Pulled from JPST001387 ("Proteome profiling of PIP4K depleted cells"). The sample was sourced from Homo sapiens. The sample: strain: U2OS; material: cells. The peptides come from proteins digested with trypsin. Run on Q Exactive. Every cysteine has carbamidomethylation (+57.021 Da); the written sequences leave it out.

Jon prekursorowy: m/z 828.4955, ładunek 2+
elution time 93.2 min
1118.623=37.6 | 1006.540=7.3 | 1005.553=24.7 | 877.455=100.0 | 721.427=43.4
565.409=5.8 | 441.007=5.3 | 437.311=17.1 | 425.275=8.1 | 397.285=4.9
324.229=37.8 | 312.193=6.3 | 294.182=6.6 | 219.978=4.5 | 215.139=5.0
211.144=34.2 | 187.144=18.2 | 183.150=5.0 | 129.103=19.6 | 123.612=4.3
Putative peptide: LTPLILKPFGNSISR
Estimated probability: 0.90
Theoretical neutral mass: 1654.9770 Da; Precursor mass error: -0.3 ppm; Explained intensity: 88%; From protein: Delta(14)-sterol reductase LBR (LBR, Q14739); Residues: 117-131; Protein's organism: Homo sapiens; Measured neutral mass: 1654.976 Da
Marked peaks:
m/z 877.46: y8
m/z 1005.55: y9
m/z 1118.62: y10
m/z 721.43: y13++
m/z 215.14: b2
m/z 312.19: b3
m/z 425.28: b4
m/z 294.18: b3-H2O
m/z 187.14: a2
m/z 183.15: PL-CO internal
m/z 211.14: PL internal
m/z 324.23: PLI internal
m/z 437.31: PLIL internal
m/z 565.41: PLILK internal